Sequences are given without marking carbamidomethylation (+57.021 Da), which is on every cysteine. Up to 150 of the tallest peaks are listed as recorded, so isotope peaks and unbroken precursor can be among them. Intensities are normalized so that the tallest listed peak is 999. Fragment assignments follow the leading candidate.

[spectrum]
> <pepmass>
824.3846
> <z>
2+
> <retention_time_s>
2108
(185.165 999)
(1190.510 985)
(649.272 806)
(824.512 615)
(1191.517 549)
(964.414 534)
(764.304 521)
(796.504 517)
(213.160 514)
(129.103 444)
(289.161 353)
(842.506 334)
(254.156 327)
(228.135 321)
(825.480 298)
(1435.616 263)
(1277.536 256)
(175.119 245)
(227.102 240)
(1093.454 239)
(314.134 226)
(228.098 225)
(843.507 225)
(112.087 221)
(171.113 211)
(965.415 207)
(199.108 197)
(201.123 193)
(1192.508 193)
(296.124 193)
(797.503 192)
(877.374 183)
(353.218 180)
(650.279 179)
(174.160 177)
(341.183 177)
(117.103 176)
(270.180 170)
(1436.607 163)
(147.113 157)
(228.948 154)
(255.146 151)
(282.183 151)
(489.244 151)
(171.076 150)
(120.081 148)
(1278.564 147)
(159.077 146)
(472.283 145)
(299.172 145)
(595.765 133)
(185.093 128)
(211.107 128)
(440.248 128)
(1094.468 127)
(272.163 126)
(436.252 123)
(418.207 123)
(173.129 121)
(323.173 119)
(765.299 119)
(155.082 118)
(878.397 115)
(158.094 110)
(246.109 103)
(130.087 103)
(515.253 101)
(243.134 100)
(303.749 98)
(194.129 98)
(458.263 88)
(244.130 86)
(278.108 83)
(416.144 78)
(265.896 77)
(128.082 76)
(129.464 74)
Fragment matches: y1 +R at 175.119; y2 +N at 289.161; y3 +E at 418.207; y4 +A at 489.244; y5 +C at 649.272; y6 +D at 764.304; y7 +I at 877.374; y8 +S at 964.414; y9 +E at 1093.454; y10 +P at 1190.510; y10++ at 595.765; y11 +S at 1277.536; y13 +GT at 1435.616; b2 +VL at 213.160; b3 +G at 270.180; b5 +TS at 458.263; y1-NH3 at 158.094; b4-H2O at 353.218; b5-H2O at 440.248; a2 at 185.165; internal-GT at 159.077; internal-LG at 171.113; internal-SI-CO at 173.129; internal-SP at 185.093; internal-PE-CO at 199.108; internal-SI at 201.123; internal-PE at 227.102; internal-GTS-H2O at 228.098; internal-GTS at 246.109; internal-LGT at 272.163; internal-SPE-H2O at 296.124; internal-SPE at 314.134; imm R-NH3 at 112.087; y5 M+1 at 650.279; y8 M+1 at 965.415; y10 M+1 at 1191.517
Top hit: VLGTSPESIDCAENR - 99%
Modifications: only the fixed ones; Precursor mass error: -1.4 ppm; Bonds covered: 13 of 14; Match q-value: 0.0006; Species: Drosophila melanogaster; Neutral mass: 1646.755 Da

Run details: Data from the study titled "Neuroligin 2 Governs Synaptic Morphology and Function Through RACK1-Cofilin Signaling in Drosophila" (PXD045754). The biological material was derived from Drosophila melanogaster. Sample details: extract: affinity pull-down. Digestion enzyme: trypsin. These are HCD spectra acquired on Q Exactive.